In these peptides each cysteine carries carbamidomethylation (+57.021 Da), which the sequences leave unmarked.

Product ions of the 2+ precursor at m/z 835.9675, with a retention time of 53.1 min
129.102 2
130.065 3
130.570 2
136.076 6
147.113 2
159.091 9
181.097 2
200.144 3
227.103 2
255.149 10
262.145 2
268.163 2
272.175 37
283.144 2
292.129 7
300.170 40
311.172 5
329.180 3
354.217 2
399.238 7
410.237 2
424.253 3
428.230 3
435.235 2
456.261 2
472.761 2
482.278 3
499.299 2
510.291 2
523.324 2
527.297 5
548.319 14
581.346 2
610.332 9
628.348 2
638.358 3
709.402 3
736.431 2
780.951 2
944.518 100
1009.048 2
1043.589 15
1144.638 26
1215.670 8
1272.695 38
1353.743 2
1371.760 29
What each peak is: [(272.175, "y2 +PR"), (435.235, "y3 +Y"), (548.319, "y4 +I"), (944.518, "y8"), (472.761, "y8++"), (1043.589, "y9 +V"), (1144.638, "y10 +T"), (1215.670, "y11 +A"), (1272.695, "y12 +G"), (1371.760, "y13 +V"), (300.170, "b2 +WL"), (399.238, "b3 +V"), (456.261, "b4 +G"), (527.297, "b5 +A"), (628.348, "b6 +T"), (255.149, "y2-NH3"), (1353.743, "y13-H2O"), (610.332, "b6-H2O"), (709.402, "b7-H2O"), (499.299, "a5"), (329.180, "internal VGAT"), (510.291, "internal PIADI"), (136.076, "immonium Y"), (159.091, "immonium W")]
Putative peptide: WLVGATVPIADIYPR, probability 99%
Mass error: +0.8 ppm | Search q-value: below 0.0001 | Residues the ladder does not order: W1-L2, P8-D11, P14-R15

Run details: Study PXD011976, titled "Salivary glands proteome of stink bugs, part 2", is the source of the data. In terms of species, the sample is from Nezara viridula. The digestion used trypsin. The instrument in this experiment was Q Exactive Plus.